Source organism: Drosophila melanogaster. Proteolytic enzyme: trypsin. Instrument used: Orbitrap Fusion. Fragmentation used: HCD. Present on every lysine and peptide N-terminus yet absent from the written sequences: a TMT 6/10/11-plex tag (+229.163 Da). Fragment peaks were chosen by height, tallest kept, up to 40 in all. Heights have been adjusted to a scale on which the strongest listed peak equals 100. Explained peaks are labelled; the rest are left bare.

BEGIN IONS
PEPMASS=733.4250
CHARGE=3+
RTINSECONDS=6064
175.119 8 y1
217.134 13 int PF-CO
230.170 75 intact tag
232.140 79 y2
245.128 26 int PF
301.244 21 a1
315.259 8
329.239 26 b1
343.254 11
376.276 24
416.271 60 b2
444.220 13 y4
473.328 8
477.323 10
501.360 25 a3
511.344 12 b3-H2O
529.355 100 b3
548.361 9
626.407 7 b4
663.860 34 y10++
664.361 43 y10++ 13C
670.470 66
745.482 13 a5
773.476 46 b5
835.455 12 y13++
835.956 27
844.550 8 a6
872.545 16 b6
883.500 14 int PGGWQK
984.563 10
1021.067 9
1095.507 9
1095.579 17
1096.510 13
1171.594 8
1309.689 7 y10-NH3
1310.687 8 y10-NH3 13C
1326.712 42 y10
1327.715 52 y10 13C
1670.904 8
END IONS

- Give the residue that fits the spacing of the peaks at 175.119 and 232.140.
  The two peaks differ by 57.021; this matches glycine (G), residue mass 57.021.

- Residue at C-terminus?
  The residue is arginine (R).

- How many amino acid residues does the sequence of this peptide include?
  A total of 16 residues.

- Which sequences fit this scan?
  VSIPFVPGGWQKPDGR, 0.99

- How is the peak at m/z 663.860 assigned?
  The peak at m/z 663.860 belongs to y10++, i.e. the last 10 residues (PGGWQKPDGR), charge 2+.

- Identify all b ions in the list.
  b1, b2, b3, b4, b5 and b6.

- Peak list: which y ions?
  y1, y2, y4, y10 and y13.

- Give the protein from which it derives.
  Terribly reduced optic lobes, isoform BD (trol, A0ACD4DAU3), residues 1808 to 1823.